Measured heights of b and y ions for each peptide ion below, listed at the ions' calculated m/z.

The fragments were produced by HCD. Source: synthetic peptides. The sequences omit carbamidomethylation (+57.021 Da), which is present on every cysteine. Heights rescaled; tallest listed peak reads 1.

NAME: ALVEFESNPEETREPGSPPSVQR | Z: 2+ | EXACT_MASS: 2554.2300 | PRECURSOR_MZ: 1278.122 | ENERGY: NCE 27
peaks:
(175.12 | 0.22) y1
(655.84 | 0.17) y12++
(683.38 | 0.48) y6
(720.37 | 0.16) y13++
(770.42 | 0.08) y7
(833.41 | 0.44) y15++
(890.43 | 0.26) b8
(924.49 | 1.00) y9
(933.95 | 0.84) y17++
(1053.53 | 0.21) y10
(1072.01 | 0.78) y19++
(1116.52 | 0.08) b10
(1186.06 | 0.12) y21++
(1245.56 | 0.21) b11
(1310.68 | 0.45) y12
(1439.72 | 0.16) y13
(1502.71 | 0.14) b13
(1631.75 | 0.55) b14
(1872.86 | 0.22) b17

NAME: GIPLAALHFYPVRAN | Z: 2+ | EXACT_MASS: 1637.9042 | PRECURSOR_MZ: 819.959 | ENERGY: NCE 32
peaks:
(133.06 | 0.02) y1
(171.11 | 0.02) b2
(268.17 | 0.10) b3
(360.20 | 0.03) y3
(381.25 | 0.04) b4
(452.29 | 0.06) b5
(502.26 | 0.13) y8++
(523.32 | 0.16) b6
(556.32 | 0.24) y5
(558.80 | 0.04) y9++
(594.32 | 0.06) y10++
(629.84 | 0.11) y11++
(636.41 | 0.05) b7
(686.38 | 0.03) y12++
(718.41 | 0.02) b13++
(719.38 | 0.27) y6
(734.91 | 1.00) y13++
(753.93 | 0.02) b14++
(773.47 | 0.06) b8
(866.45 | 0.38) y7
(920.54 | 0.06) b9
(1003.51 | 0.55) y8
(1083.60 | 0.05) b10
(1116.59 | 0.19) y9
(1187.63 | 0.17) y10
(1258.67 | 0.14) y11
(1371.75 | 0.05) y12
(1468.81 | 0.07) y13

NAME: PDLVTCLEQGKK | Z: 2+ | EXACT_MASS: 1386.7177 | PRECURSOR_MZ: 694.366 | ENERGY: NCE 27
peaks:
(147.11 | 0.08) y1
(213.09 | 0.48) b2
(275.21 | 0.03) y2
(326.17 | 0.79) b3
(332.23 | 0.10) y3
(425.24 | 0.33) b4
(460.29 | 0.10) y4
(482.25 | 0.05) y8++
(526.29 | 0.08) b5
(531.78 | 0.03) y9++
(588.33 | 0.34) y10++
(589.33 | 0.10) y5
(645.84 | 0.15) y11++
(702.41 | 0.11) y6
(799.40 | 0.04) b7
(862.45 | 0.27) y7
(928.44 | 0.05) b8
(963.49 | 1.00) y8
(1056.50 | 0.03) b9
(1062.56 | 0.33) y9
(1113.52 | 0.02) b10
(1175.65 | 0.14) y10
(1241.62 | 0.04) b11
(1290.67 | 0.10) y11

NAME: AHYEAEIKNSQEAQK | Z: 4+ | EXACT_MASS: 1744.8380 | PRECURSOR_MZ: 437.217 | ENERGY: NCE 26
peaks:
(147.11 | 0.29) y1
(209.10 | 0.75) b2
(251.11 | 0.12) b4++
(275.17 | 0.15) y2
(286.63 | 0.04) b5++
(345.67 | 0.01) y6++
(346.21 | 0.69) y3
(349.19 | 0.02) y9+++
(351.15 | 0.06) b6++
(372.17 | 0.45) b3
(466.74 | 0.50) y8++
(475.25 | 1.00) y4
(501.21 | 0.96) b4
(523.29 | 0.58) y9++
(528.76 | 0.13) b9++
(572.25 | 0.93) b5
(587.81 | 0.17) y10++
(623.33 | 0.07) y11++
(636.30 | 0.06) b11++
(690.34 | 0.07) y6
(700.83 | 0.02) b12++
(701.29 | 0.55) b6
(804.38 | 0.24) y7
(814.37 | 0.25) b7
(932.48 | 0.02) y8
(942.47 | 0.03) b8

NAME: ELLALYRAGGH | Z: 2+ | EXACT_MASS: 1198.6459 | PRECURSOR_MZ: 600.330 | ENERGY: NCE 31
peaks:
(156.08 | 0.42) y1
(213.10 | 0.06) y2
(243.13 | 0.80) b2
(270.12 | 0.05) y3
(330.66 | 0.02) y6++
(341.16 | 0.09) y4
(356.22 | 0.26) b3
(387.21 | 0.11) y7++
(422.72 | 0.20) y8++
(427.26 | 0.18) b4
(479.27 | 0.57) y9++
(497.26 | 0.15) y5
(535.81 | 0.07) y10++
(540.34 | 0.03) b5
(660.32 | 0.70) y6
(773.41 | 0.66) y7
(844.44 | 1.00) y8
(859.50 | 0.04) b7
(930.54 | 0.02) b8
(957.53 | 0.54) y9
(987.56 | 0.07) b9
(1044.58 | 0.13) b10
(1070.61 | 0.02) y10

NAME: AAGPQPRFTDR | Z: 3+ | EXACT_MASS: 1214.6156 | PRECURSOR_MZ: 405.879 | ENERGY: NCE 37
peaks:
(143.08 | 0.37) b2
(175.12 | 1.00) y1
(200.10 | 0.03) b3
(290.15 | 0.04) y2
(347.69 | 0.02) y5++
(391.19 | 0.08) y3
(396.21 | 0.48) y6++
(460.24 | 0.18) y7++
(508.77 | 0.27) y8++
(537.28 | 0.75) y9++
(538.26 | 0.25) y4
(572.80 | 0.35) y10++
(791.42 | 0.01) y6

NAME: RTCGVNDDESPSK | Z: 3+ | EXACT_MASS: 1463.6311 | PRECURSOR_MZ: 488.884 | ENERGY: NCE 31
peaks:
(147.11 | 0.09) y1
(209.60 | 0.07) b3++
(234.14 | 0.08) y2
(238.11 | 0.09) b4++
(274.14 | 0.09) y5++
(331.20 | 0.46) y3
(402.18 | 0.05) b7++
(418.19 | 0.12) b3
(475.21 | 1.00) b4
(547.27 | 0.22) y5
(574.28 | 0.51) b5
(662.30 | 0.24) y6
(688.32 | 0.07) b6
(777.33 | 0.25) y7
(803.35 | 0.06) b7
(891.37 | 0.30) y8

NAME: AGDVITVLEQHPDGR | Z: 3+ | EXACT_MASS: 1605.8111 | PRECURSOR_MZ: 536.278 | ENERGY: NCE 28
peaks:
(129.07 | 0.07) b2
(232.14 | 0.17) y2
(244.09 | 0.47) b3
(343.16 | 0.24) b4
(355.17 | 0.02) y6++
(419.69 | 0.09) y7++
(444.22 | 0.27) y4
(456.25 | 0.07) b5
(476.24 | 0.32) y8++
(525.77 | 0.26) y9++
(557.29 | 0.02) b6
(576.29 | 1.00) y10++
(581.28 | 0.17) y5
(632.84 | 0.98) y11++
(682.37 | 0.16) y12++
(709.34 | 0.11) y6
(739.88 | 0.10) y13++
(768.39 | 0.12) y14++
(838.38 | 0.13) y7
(951.46 | 0.15) y8
(1050.53 | 0.05) y9
(1151.58 | 0.04) y10

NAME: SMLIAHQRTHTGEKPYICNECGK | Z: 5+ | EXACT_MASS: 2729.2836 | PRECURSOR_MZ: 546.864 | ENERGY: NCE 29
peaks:
(147.11 | 0.12) y1
(204.13 | 0.15) y2
(219.08 | 0.45) b2
(332.16 | 0.10) b3
(364.16 | 0.25) y3
(384.14 | 0.05) y6++
(493.21 | 0.10) y4
(570.74 | 0.20) y9++
(588.31 | 0.02) b10++
(607.25 | 0.20) y5
(634.79 | 0.08) y10++
(650.64 | 0.05) y16+++
(693.32 | 0.32) y17+++
(727.82 | 0.05) y12++
(739.01 | 0.35) y18+++
(762.69 | 1.00) y19+++
(767.28 | 0.43) y6
(778.35 | 0.15) y13++
(800.38 | 0.18) y20+++
(880.37 | 0.18) y7
(937.50 | 0.02) b8
(1043.43 | 0.05) y8
(1140.48 | 0.20) y9

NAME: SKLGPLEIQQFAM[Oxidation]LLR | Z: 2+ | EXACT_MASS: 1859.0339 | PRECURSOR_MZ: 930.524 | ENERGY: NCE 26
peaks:
(175.12 | 0.33) y1
(216.13 | 0.33) b2
(329.22 | 0.33) b3
(386.24 | 0.33) b4
(737.91 | 0.33) y12++
(766.43 | 1.00) y6
(822.96 | 1.00) y14++
(894.49 | 0.33) y7
(1022.55 | 0.67) y8
(1135.63 | 0.67) y9
(1474.81 | 0.33) y12
(1531.83 | 0.67) y13

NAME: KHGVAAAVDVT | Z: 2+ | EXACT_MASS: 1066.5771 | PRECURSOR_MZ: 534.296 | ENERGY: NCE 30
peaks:
(120.07 | 0.16) y1
(219.13 | 0.13) y2
(266.16 | 0.04) b2
(318.18 | 0.09) b7++
(334.16 | 0.01) y3
(367.72 | 0.10) b8++
(422.25 | 0.05) b4
(425.23 | 1.00) b9++
(474.77 | 0.15) b10++
(493.29 | 0.03) b5
(564.33 | 0.07) b6
(635.36 | 0.16) b7
(734.43 | 0.16) b8
(849.46 | 0.73) b9
(948.53 | 0.10) b10

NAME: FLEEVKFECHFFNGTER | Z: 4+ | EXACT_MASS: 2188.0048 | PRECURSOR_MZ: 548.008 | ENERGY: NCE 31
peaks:
(175.12 | 0.27) y1
(261.16 | 0.29) b2
(304.16 | 0.03) y2
(390.20 | 0.02) b3
(405.21 | 0.03) y3
(462.23 | 0.26) y4
(519.24 | 0.03) b4
(524.57 | 0.09) y12+++
(557.60 | 0.11) y13+++
(576.27 | 0.54) y5
(584.25 | 0.18) y9++
(600.61 | 0.05) y14+++
(618.31 | 0.02) b5
(643.62 | 0.59) y15+++
(648.77 | 0.11) y10++
(660.31 | 0.10) b10++
(681.32 | 0.45) y16+++
(722.31 | 0.61) y11++
(723.34 | 1.00) y6
(786.36 | 0.44) y12++
(835.89 | 0.20) y13++
(870.41 | 0.59) y7
(892.91 | 0.03) b14++
(900.41 | 0.12) y14++
(964.93 | 0.05) y15++
(1007.47 | 0.09) y8
(1167.50 | 0.03) y9

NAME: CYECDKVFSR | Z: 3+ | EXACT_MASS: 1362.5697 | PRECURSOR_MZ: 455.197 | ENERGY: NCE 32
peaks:
(175.12 | 0.21) y1
(254.65 | 0.01) y4++
(262.15 | 0.23) y2
(318.70 | 0.08) y5++
(324.10 | 0.10) b2
(376.21 | 0.05) y6++
(409.22 | 1.00) y3
(453.14 | 0.11) b3
(456.22 | 0.43) y7++
(508.29 | 0.69) y4
(520.75 | 0.32) y8++
(602.28 | 0.29) y9++
(636.38 | 0.21) y5
(728.20 | 0.03) b5
(751.41 | 0.19) y6
(911.44 | 0.15) y7
(1040.48 | 0.02) y8